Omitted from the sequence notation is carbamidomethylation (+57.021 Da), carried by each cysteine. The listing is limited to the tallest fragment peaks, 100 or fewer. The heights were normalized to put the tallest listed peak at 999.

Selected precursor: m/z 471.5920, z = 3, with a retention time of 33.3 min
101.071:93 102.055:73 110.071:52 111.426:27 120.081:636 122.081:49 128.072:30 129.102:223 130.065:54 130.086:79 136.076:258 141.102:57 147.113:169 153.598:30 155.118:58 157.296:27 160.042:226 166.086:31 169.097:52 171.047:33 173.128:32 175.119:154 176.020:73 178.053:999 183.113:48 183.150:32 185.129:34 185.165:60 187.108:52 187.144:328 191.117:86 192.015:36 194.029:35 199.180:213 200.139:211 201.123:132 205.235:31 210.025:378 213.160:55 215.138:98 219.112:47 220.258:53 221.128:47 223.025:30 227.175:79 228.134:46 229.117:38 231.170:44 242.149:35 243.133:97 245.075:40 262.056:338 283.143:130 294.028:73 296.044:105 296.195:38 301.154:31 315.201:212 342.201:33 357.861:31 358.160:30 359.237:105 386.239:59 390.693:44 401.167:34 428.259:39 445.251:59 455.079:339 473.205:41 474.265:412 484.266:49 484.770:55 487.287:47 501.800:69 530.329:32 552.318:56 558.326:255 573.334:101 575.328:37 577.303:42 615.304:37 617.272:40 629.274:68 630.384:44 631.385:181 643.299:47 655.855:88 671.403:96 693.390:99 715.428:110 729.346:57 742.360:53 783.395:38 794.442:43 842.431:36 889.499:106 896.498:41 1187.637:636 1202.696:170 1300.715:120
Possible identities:
  VGDEVEILATAPAK, probability 90%
Modified residues: none
Elemental formula: C62H105N15O22
Theoretical neutral mass: 1411.7559 Da
Explained intensity: 16%
Bonds covered: 8 of 13
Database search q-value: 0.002
Measured neutral mass: 1411.754 Da
Assignments: 558.326: y6; 129.102: a2; 315.201: y3; 200.139: y2-H2O; 147.113: y1; 201.123: y2-NH3; 671.403: y7; 130.086: y1-NH3; 102.055: imm E; 629.274: b6; 386.239: y4; 742.360: b7; 487.287: y5; 896.498: y9-NH3; 401.167: b4

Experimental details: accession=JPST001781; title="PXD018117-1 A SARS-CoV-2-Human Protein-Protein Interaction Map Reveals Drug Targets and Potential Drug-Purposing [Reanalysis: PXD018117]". Proteins were proteolysed with trypsin. The instrument in this experiment was Q Exactive Plus.